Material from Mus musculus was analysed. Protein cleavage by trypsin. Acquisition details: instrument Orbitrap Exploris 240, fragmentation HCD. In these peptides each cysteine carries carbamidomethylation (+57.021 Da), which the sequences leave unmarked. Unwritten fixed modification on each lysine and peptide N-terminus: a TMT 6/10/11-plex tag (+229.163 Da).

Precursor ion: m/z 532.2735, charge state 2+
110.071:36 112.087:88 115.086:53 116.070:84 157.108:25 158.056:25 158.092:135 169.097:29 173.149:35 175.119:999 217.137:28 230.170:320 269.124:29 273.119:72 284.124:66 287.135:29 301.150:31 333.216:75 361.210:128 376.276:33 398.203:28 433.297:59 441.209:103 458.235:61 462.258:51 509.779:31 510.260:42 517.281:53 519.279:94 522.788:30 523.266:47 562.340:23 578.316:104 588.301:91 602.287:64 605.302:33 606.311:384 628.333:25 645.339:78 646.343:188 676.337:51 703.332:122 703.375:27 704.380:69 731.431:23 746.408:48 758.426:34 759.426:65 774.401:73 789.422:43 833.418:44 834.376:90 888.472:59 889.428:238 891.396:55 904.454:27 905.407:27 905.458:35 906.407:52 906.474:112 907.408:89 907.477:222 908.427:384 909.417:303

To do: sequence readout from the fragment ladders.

A precursor at m/z 532.2735 with charge 2+ means a neutral mass of 1062.532 Da.

y series, C-terminal end first, starting from the mass of water plus a proton (19.018):
y1 175.119: +156.101 = R
y 458.235: +283.116 = a gap that may be P + W (this step gives no order)
y 602.287: +144.052 = a gap that may be G + S (this step gives no order)
y 703.332: +101.045 = T
Remainder from the last y ion to MH+: 360.21 = M with the terminal +229.16

Start at 1.007 (a proton) and follow the b series from the N-terminus:
b1 361.210: +360.203 = M with the terminal +229.16
b2 462.258: +101.048 = T
b3 519.279: +57.021 = G
b4 606.311: +87.032 = S
b6 774.401: +168.090 = a gap that may be A + P (this step gives no order)
b7 889.428: +115.027 = D
Last b -> MH+ - H2O (whole peptide): 156.10 = R

Partial sequence: MTGS[168.090 Da]DR.

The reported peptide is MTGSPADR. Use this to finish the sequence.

- PA: calculated 168.090, observed 168.090
The whole peptide comes to 1062.533 Da, against 1062.532 measured.

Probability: 0.99
Assignments:
112.087,imm. R-NH3
157.108,y1-H2O
158.092,y1-NH3
169.097,int PA
175.119,y1
230.170,whole tag
273.119,y2-NH3
284.124,int PAD
333.216,a1
361.210,b1
441.209,y4-NH3
458.235,y4
462.258,b2
519.279,b3
523.266,precursor-H2O^2
578.316,a4
588.301,b4-H2O
602.287,y6
606.311,b4
703.332,y7
746.408,a6
774.401,b6
889.428,b7
Probably co-isolated: EGTQLER, charge 2, m/z 531.29; its peaks: b3 517.281, b4 645.339, y6 703.375, b5 758.426